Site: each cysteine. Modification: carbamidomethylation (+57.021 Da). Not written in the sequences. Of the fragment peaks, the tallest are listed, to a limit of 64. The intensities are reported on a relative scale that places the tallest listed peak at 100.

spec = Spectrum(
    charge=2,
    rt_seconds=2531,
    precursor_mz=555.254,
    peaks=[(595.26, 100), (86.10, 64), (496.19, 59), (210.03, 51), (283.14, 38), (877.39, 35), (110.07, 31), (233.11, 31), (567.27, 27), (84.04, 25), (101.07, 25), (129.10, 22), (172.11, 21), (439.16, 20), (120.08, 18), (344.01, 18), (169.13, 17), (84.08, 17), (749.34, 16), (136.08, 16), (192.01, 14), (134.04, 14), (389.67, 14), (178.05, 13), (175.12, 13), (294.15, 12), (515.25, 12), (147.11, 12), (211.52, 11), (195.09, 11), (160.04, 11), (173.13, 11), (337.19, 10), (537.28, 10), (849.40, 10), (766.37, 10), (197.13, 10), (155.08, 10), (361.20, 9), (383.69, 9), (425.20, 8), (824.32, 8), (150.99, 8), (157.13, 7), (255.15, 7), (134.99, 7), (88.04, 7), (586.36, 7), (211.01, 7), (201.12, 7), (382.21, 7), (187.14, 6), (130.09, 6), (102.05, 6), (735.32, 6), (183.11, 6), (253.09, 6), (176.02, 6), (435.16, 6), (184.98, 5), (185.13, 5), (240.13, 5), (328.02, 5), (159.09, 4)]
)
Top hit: DWHGVPGQVD
Est. probability: 0.99
Runners-up: nothing close
Modified residues: none
Theoretical neutral mass: 1108.4938 Da
Matched intensity: 44%
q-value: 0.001
Protein: Vitronectin (VTN, P04004)
Protein positions: 338-347
Taxon: Homo sapiens
Neutral mass: 1108.493 Da
Annotation: y1 (134.04), y2 (233.11), y5 (515.25), b4 (496.19), b5 (595.26), b7 (749.34), b8 (877.39), a1 (88.04), a5 (567.27), a8 (849.40), int PGQ (283.14), int HGV (294.15), int VPGQ (382.21), immonium Q-NH3 (84.04), immonium Q (101.07), immonium H (110.07), immonium W (159.09)

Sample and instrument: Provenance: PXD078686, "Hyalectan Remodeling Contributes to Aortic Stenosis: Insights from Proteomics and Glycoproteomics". Material from Homo sapiens was analysed. Sample conditions: material: aortic valve leaflet; extract: 4 M guanidine hydrochloride extract (core matrisome), deglycosylated. The sample was digested using trypsin. The mass spectrometer used was Q Exactive HF, with HCD as the fragmentation method.